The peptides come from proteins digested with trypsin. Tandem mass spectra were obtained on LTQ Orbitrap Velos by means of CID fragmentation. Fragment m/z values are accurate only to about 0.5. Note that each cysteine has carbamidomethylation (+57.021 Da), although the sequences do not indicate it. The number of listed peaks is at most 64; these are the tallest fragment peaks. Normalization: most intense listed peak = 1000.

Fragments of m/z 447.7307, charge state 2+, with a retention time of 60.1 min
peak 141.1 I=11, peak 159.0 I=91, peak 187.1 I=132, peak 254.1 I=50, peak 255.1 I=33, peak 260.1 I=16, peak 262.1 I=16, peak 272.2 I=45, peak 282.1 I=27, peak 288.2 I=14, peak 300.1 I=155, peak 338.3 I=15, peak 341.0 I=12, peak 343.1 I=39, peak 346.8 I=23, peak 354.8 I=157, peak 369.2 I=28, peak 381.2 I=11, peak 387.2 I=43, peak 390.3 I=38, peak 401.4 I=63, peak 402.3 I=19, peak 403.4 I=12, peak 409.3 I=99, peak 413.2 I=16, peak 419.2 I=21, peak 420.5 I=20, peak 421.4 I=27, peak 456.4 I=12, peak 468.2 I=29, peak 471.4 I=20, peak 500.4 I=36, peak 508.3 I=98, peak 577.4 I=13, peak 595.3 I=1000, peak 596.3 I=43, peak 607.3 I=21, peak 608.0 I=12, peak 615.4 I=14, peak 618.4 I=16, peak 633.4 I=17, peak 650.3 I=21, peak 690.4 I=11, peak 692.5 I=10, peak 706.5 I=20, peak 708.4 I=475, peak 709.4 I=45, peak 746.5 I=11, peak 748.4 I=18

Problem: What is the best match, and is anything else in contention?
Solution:
* DAISVFDK - very strong, 99%

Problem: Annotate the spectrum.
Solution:
159.0 a(2)
187.1 b(2)
272.2 a(3)
282.1 b(3)-H2O
300.1 b(3)
354.8 y(6)²⁺
369.2 b(4)-H2O
387.2 b(4)
390.3 y(7)²⁺
409.3 y(3)
468.2 b(5)-H2O
508.3 y(4)
595.3 y(5)
596.3 y(5) isotope
708.4 y(6)
709.4 y(6) isotope